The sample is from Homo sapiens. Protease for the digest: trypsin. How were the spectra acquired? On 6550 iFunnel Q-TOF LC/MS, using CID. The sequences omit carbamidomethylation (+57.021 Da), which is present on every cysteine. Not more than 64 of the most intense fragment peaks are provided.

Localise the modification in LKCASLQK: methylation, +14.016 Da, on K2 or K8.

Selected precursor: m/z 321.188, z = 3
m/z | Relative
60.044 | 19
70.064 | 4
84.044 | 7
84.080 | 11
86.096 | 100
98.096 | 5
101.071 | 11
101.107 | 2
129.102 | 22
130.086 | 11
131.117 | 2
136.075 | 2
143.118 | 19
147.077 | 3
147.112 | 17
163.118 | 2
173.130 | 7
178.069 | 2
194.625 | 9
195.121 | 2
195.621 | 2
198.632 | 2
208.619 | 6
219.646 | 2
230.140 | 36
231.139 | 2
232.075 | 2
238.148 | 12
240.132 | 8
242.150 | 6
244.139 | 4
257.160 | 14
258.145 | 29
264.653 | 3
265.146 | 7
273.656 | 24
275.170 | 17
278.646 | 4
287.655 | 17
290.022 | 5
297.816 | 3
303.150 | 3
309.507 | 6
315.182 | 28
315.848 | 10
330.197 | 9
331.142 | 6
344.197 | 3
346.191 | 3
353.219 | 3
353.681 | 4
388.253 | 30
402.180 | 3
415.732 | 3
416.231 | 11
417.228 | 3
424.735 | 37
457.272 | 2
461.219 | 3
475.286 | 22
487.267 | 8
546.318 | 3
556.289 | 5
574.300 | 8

ion(s): y2 at 275.170, y3 at 388.253 and y4 at 475.286 | fits: K2 | does not fit: K8. K2 is the site: LK[+14.0157]CASLQK.

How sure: probable, 90%
Assigned peaks: 147.112 is y1 +K; 275.170 is y2 +Q; 388.253 is y3 +L; 475.286 is y4 +S; 238.148 is y4^2+; 546.318 is y5 +A; 353.681 is y6^2+ +C; 424.735 is y7^2+ +K[+14.0157]; 416.231 is b3 +LK[+14.0157]C; 208.619 is b3^2+; 487.267 is b4 +A; 244.139 is b4^2+; 574.300 is b5 +S; 287.655 is b5^2+; 344.197 is b6^2+ +L; 129.102 is y1-18; 130.086 is y1-17; 257.160 is y2-18; 258.145 is y2-17; 457.272 is y4-18; 415.732 is y7-18^2+; 556.289 is b5-18; 278.646 is b5-18^2+; 315.182 is parent-18^3+; 232.075 is internal-CA; 242.150 is internal-LQ; 461.219 is internal-K[+14.0157]CAS; 60.044 is Imm-S; 84.044 is Imm-Q-17; 84.080 is Imm-K-17; 86.096 is Imm-L/I; 101.071 is Imm-Q; 101.107 is Imm-K